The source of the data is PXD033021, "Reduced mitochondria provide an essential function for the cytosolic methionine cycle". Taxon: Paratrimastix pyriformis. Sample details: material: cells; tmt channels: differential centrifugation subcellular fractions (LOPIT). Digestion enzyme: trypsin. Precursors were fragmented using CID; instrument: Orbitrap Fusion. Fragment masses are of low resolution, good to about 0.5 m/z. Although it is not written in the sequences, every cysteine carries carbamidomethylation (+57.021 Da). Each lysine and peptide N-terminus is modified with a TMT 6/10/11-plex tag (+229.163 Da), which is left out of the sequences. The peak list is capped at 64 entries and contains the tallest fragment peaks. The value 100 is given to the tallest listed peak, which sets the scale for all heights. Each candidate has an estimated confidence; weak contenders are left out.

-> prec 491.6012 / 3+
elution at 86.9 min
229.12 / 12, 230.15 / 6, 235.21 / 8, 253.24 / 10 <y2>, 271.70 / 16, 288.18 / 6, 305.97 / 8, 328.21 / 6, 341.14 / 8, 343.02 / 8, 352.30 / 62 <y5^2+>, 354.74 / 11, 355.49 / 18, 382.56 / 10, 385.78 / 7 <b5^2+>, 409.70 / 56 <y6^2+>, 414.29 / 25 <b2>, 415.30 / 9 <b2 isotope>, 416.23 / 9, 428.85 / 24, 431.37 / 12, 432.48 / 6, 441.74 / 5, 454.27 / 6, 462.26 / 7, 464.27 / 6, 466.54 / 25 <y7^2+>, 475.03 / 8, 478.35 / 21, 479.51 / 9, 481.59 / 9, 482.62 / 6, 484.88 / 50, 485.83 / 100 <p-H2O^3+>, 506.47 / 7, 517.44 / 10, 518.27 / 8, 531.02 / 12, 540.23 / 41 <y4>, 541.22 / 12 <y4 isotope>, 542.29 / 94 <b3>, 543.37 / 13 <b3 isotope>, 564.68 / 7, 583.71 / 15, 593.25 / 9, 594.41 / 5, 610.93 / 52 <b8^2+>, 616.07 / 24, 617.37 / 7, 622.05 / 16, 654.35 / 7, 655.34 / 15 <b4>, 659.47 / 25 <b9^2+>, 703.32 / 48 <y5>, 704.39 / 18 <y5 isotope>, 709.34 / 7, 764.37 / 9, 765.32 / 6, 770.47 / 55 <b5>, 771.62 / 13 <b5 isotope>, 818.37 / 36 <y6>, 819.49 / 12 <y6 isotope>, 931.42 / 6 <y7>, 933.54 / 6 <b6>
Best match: LAQLDYMRPH, high
Modified residues: only the fixed ones
Calculated mass: 1471.7809 Da
Intensity explained: 62%
Bond coverage: 7 of 9
Protein match: Auxin transport protein BIG (PAPYR_8637, A0ABQ8UET3)
Neutral mass: 1471.782 Da
Termini: one end was not made by the enzyme